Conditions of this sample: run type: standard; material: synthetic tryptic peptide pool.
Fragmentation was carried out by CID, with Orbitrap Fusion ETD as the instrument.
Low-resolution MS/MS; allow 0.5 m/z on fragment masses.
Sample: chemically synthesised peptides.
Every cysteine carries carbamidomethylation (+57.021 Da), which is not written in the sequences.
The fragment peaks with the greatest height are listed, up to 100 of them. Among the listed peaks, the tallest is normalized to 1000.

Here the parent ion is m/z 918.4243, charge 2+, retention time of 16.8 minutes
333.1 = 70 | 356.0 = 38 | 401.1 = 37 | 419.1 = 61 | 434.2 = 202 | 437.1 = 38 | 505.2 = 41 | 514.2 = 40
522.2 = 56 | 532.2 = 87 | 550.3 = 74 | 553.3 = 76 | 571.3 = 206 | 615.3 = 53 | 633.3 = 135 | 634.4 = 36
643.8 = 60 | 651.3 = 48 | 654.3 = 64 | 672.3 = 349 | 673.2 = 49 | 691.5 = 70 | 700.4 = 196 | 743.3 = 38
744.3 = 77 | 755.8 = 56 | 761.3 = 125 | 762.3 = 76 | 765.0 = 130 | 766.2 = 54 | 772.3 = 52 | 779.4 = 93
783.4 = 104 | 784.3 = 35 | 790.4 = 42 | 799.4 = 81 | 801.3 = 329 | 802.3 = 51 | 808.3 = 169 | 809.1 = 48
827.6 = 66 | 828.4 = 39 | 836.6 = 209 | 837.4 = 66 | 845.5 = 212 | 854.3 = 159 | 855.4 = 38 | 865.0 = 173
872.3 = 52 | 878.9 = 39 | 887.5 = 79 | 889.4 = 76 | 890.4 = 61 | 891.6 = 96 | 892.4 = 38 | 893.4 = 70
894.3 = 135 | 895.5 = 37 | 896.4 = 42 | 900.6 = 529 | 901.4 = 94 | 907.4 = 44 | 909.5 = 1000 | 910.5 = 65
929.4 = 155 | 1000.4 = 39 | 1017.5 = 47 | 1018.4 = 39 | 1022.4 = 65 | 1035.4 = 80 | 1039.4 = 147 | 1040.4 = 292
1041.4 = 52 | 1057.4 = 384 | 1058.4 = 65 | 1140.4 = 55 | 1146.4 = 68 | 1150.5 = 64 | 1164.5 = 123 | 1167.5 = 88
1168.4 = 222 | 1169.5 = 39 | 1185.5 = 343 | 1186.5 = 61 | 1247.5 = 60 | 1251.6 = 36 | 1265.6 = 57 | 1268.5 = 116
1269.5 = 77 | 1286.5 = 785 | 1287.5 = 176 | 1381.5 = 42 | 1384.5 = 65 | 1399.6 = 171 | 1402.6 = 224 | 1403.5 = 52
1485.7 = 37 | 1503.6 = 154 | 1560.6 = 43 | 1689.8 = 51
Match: YGSELTQQQETHTGEK (confident, 99%)
Modifications: none
Elemental formula: C76H118N22O31
Calculated mass: 1834.8333 Da
Precursor error: +0.4 ppm
Backbone bonds with an ion: 14 of 15
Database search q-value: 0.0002
Residues the ladder does not order: Y1-G2
Assigned peaks: 333.1 y3, 434.2 y4, 571.3 y5, 672.3 y6, 801.3 y7, 929.4 y8, 1057.4 y9, 1185.5 y10, 1286.5 y11, 643.8 y11++, 1399.6 y12, 700.4 y12++, 765.0 y13++, 808.3 y14++, 437.1 b4, 550.3 b5, 651.3 b6, 779.4 b7, 907.4 b8, 1035.4 b9, 1164.5 b10, 1265.6 b11, 1402.6 b12, 1503.6 b13, 1560.6 b14, 1689.8 b15, 845.5 b15++, 553.3 y5-H2O, 654.3 y6-H2O, 783.4 y7-H2O, 1039.4 y9-H2O, 1040.4 y9-NH3, 1167.5 y10-H2O, 1168.4 y10-NH3, 1268.5 y11-H2O, 1381.5 y12-H2O, 799.4 y14-H2O++, 419.1 b4-H2O, 532.2 b5-H2O, 633.3 b6-H2O, 761.3 b7-H2O, 889.4 b8-H2O, 1017.5 b9-H2O, 1146.4 b10-H2O, 1247.5 b11-H2O, 1384.5 b12-H2O, 1485.7 b13-H2O, 522.2 a5, 909.5 precursor-H2O++, 634.4 b6-H2O isotope, 673.2 y6 isotope, 802.3 y7 isotope, 1041.4 y9-NH3 isotope, 1058.4 y9 isotope, 1169.5 y10-NH3 isotope, 1186.5 y10 isotope, 1287.5 y11 isotope, 1403.5 b12 isotope